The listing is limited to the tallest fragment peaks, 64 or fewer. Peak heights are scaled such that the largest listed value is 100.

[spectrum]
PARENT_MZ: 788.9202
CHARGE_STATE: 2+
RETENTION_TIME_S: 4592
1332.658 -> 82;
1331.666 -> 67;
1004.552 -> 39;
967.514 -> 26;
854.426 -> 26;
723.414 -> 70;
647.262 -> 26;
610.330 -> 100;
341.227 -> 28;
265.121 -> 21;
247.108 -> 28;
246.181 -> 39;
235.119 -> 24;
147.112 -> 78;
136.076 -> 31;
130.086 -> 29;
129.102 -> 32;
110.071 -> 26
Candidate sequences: {"ALRPGDLPPSPDDVK": "90%"}
PTMs: none; Calculated monoisotopic mass: 1575.8257 Da; Cleavages seen: 6 of 14; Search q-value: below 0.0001; Protein: Tripartite motif-containing protein 3 (Trim3, Q9R1R2); Protein's organism: Mus musculus; Order not shown by the fragments: A1-R3, P4-D6, P8-S10, P11-D13
Identified fragments: 147.112 [y1]; 246.181 [y2]; 854.426 [y8]; 967.514 [y9]; 341.227 [b3]; 610.330 [b6]; 723.414 [b7]; 1004.552 [b10]; 1331.666 [b13]; 129.102 [y1-H2O]; 130.086 [y1-NH3]

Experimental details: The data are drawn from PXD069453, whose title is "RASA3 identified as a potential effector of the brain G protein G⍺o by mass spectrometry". Source organism: Mus musculus. Digestion protease: trypsin. The mass spectrometer was Q Exactive Plus.